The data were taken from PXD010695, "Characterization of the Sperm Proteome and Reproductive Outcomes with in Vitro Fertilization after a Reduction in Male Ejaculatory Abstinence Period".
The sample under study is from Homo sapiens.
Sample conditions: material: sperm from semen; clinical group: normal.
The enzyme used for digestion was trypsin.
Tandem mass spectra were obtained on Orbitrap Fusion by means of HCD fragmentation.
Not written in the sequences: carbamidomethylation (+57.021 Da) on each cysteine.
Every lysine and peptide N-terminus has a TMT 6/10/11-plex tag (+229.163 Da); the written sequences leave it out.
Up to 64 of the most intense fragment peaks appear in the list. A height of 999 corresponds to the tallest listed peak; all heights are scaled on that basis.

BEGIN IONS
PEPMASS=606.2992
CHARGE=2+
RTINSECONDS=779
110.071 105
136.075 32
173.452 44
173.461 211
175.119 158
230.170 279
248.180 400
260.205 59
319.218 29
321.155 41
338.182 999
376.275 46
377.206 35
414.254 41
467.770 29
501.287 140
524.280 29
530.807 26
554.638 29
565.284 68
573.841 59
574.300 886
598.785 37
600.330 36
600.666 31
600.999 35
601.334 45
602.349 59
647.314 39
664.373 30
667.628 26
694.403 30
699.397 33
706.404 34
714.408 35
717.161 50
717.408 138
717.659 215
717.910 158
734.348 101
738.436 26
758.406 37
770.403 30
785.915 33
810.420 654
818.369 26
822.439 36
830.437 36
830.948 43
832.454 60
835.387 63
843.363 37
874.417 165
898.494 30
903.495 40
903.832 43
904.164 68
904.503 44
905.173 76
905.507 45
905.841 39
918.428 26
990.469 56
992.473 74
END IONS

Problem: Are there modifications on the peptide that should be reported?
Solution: Yes, the following: oxidation on M1.

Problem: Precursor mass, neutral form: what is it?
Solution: 1210.584 Da. Working: subtract the proton mass 1.00728 from the m/z, then multiply by 2.

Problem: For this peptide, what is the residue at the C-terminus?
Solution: Arginine (R)

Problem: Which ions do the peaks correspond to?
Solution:
y1	175.119
y2	338.182
y5	647.314
y6	734.348
y7	835.387
b1	377.206
b3	565.284
b6	874.417
y2-NH3	321.155
y7-NH3	818.369
b2-CH4SO	414.254
b3-CH4SO	501.287
b6-CH4SO	810.420
precursor-CH4SO++	574.300
Imm-Y	136.075
cleaved tag	230.170

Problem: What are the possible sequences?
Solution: M[Oxidation]TSPPDYR
How sure: 0.99

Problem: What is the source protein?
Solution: Transketolase-like protein 1 (TKTL1, P51854), residues 277 to 284.

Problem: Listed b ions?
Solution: b1, b3 and b6.